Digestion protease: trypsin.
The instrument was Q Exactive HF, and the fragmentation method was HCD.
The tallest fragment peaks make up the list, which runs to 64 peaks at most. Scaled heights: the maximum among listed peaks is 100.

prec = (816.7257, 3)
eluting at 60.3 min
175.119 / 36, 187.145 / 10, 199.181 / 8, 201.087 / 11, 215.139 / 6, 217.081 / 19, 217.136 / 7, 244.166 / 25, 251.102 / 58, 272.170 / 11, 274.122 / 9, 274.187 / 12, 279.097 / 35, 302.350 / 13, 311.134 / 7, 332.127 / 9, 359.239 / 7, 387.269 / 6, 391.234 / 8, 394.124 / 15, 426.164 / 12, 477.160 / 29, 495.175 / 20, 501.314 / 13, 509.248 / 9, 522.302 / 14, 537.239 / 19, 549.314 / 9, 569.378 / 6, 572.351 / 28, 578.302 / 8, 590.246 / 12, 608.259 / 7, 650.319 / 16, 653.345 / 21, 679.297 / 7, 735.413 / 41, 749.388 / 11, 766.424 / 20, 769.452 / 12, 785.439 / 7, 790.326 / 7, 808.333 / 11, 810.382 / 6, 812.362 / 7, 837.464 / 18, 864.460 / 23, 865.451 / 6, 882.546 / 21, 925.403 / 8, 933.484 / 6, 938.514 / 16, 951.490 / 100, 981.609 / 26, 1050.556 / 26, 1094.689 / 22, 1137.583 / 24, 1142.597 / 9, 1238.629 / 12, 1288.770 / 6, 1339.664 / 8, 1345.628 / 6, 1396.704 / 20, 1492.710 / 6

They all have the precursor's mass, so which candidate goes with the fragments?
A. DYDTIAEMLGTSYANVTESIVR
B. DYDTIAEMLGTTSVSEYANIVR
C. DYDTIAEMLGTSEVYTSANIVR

B, DYDTIAEMLGTTSVSEYANIVR.

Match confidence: confident
Annotation:
175.119: y1
274.187: y2
387.269: y3
501.314: y4
572.351: y5
735.413: y6
864.460: y7
951.490: y8
1050.556: y9
1137.583: y10
1238.629: y11
1339.664: y12
1396.704: y13
279.097: b2
394.124: b3
495.175: b4
608.259: b5
679.297: b6
808.333: b7
933.484: y8-H2O
477.160: b4-H2O
590.246: b5-H2O
790.326: b7-H2O
251.102: a2
187.145: internal TI-CO
201.087: internal AE
215.139: internal TI
217.081: internal DT
332.127: internal AEM